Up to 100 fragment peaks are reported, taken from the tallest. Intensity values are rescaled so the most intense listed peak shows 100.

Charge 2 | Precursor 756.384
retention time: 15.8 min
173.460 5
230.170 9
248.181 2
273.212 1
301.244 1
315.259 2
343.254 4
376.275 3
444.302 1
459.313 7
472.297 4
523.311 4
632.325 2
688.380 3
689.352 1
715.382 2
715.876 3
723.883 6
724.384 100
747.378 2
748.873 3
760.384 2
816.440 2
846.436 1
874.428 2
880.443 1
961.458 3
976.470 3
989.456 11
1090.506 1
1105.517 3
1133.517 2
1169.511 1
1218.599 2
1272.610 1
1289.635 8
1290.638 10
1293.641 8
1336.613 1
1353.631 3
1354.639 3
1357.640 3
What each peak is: y1 +K[TMT6plex] at 376.275; y2 +M[Oxidation] at 523.311; y6 at 880.443; y8 +EC[Carbamidomethyl] at 1169.511; b1 +[TMT6plex]-L at 343.254; b2 +E at 472.297; b3 +C[Carbamidomethyl] at 632.325; b4 +G at 689.352; b5 +A at 760.384; b6 +N at 874.428; b7 +D at 989.456; y2-CH4SO at 459.313; y4-CH4SO at 688.380; y6-CH4SO at 816.440; y7-CH4SO at 976.470; y8-CH4SO at 1105.517; a1 at 315.259; a2 at 444.302; a6 at 846.436; a7 at 961.458; prec-CH4SO(2+) at 724.384; prec-H2O(2+) at 747.378; cleaved tag at 230.170
Possible peptides:
1. [TMT6plex]-LEC[Carbamidomethyl]GANDM[Oxidation]K[TMT6plex] (high, 99%)
Mods: a TMT 6/10/11-plex tag on the N-terminus, carbamidomethylation on C3, oxidation on M8 and a TMT 6/10/11-plex tag on K9
Calculated monoisotopic mass: 1510.7525 Da
Protein's organism: Homo sapiens

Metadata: Derived from Homo sapiens. Recorded for this sample: material: sperm from semen; clinical group: normal. Proteins were proteolysed with trypsin. MS2 spectra: HCD, acquired on Orbitrap Fusion.